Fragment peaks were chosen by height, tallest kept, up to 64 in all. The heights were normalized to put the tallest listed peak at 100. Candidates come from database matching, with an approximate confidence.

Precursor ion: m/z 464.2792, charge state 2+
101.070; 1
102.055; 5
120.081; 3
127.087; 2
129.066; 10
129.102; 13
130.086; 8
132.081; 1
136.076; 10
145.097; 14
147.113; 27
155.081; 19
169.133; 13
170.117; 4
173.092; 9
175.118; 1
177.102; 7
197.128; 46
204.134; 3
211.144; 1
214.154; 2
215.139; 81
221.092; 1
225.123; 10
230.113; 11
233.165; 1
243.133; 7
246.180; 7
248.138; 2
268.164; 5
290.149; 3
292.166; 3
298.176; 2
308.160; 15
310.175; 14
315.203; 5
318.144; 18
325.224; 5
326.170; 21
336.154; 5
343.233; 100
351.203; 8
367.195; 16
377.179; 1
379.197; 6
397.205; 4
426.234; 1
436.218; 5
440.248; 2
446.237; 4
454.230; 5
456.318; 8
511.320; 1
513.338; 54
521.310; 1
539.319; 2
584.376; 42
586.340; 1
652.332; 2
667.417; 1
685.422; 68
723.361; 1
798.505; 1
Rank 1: EITAGLPVK (confidence 99%)
Molecular formula: C42H74N10O13; Calculated mass: 926.5437 Da; Share of listed intensity explained: 79%; Cleavages seen: 8 of 8; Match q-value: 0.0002; Precursor neutral mass: 926.544 Da
Peak annotations: 101.07: internal AG-28 | 102.06: a1 | 129.07: internal AG | 129.10: y1-18 | 130.09: y1-17 | 145.10: internal TA-28 | 147.11: y1 | 155.08: internal TA-18 | 169.13: internal PV-28 | 173.09: internal TA | 197.13: internal PV | 211.14: internal LP | 215.14: a2 | 225.12: b2-18 | 230.11: internal TAG | 243.13: b2 | 246.18: y2 | 268.16: internal GLP | 325.22: y3-18 | 326.17: b3-18 | 343.23: y3 | 397.21: b4-18 | 454.23: b5-18 | 456.32: y4 | 513.34: y5 | 584.38: y6 | 667.42: y7-18 | 685.42: y7 | 798.51: y8

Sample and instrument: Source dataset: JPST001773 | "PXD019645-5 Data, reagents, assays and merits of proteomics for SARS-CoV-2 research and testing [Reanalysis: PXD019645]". Proteins were subjected to digestion with trypsin. MS/MS acquired on Orbitrap Fusion Lumos.